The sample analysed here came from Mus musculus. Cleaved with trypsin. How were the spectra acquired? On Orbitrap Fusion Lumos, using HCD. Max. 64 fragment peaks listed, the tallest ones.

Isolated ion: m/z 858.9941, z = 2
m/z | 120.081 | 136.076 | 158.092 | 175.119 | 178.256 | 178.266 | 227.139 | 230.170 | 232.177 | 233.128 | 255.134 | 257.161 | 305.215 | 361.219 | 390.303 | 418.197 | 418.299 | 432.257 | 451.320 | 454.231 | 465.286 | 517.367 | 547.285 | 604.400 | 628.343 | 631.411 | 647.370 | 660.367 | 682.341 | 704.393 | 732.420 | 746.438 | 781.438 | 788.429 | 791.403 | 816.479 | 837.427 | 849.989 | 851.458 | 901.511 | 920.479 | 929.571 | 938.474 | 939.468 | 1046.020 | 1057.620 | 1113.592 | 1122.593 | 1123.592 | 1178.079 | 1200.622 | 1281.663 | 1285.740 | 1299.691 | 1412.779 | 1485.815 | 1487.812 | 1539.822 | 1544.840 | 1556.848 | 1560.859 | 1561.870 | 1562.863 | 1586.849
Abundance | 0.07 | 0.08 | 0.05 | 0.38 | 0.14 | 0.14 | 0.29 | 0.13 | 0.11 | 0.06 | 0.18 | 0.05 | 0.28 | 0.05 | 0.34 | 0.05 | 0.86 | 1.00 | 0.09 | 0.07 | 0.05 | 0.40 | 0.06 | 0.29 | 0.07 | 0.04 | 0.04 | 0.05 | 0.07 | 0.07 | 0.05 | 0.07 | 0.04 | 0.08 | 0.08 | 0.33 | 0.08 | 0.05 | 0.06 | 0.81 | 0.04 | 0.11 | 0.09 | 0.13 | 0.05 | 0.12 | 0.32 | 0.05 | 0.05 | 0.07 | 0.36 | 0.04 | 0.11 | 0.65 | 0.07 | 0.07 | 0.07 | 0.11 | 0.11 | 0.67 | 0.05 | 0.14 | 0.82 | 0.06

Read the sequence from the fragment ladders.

The precursor ion at m/z 858.9941 carries charge 2+, so its neutral mass is 1715.974 Da.

y ladder, read from the C-terminal end, beginning with water plus a proton (19.018):
y1 175.119: +156.101 = R
y3 361.219: +186.100 = a gap that fits S + V (order open)
y4 432.257: +71.038 = A
y5 547.285: +115.028 = D
y6 660.367: +113.082 = L/I
y7 788.429: +128.062 = Q
y8 901.511: +113.082 = L/I
y10 1113.592: +212.081 = a gap that fits D + P (order open)
y11 1200.622: +87.030 = S
y12 1299.691: +99.069 = V
Last y -> MH+ (whole peptide): 417.29 = L/I with the terminal +304.21

Take a proton (1.007) as the start and read the b series from the N-terminus:
b1 418.299: +417.292 = L/I with the terminal +304.21
b2 517.367: +99.068 = V
b3 604.400: +87.033 = S
b5 816.479: +212.079 = a gap that fits D + P (order open)
b6 929.571: +113.092 = L/I
b7 1057.620: +128.049 = Q
b9 1285.740: +228.120 = a gap that fits D + L/I, or E + V (order open)

So far the sequence reads [+304.2071]-LVS<gap 212.079>LQLDA<gap 186.100>R, with masses in place of the unread parts. Mass does not tell L from I, so L stands for either.

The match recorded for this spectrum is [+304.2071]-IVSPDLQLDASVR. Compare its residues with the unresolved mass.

212.079: PD, 212.080 by calculation
186.100: SV, 186.100 by calculation
The whole peptide comes to 1715.974 Da, against 1715.974 measured.

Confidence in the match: secure, 99%
Fragment matches: y1 = 175.119 | y3 = 361.219 | y4 = 432.257 | y5 = 547.285 | y6 = 660.367 | y7 = 788.429 | y8 = 901.511 | y10 = 1113.592 | y11 = 1200.622 | y12 = 1299.691 | b1 = 418.299 | b2 = 517.367 | b3 = 604.400 | b5 = 816.479 | b6 = 929.571 | b7 = 1057.620 | b9 = 1285.740 | y1-NH3 = 158.092 | y2-NH3 = 257.161 | a1 = 390.303 | prec-H2O²⁺ = 849.989 | int PDLQ = 454.231 | int PDLQLD = 682.341 | whole tag = 305.215
Likely also present: [+304.2071]-IVNDNPYGNGTAIFTTNGATAR, 3+, precursor 857.77. Ions: b3 = 631.411 | b4 = 746.438 | y8 = 791.403 | y9 = 938.474 | y11 = 1122.593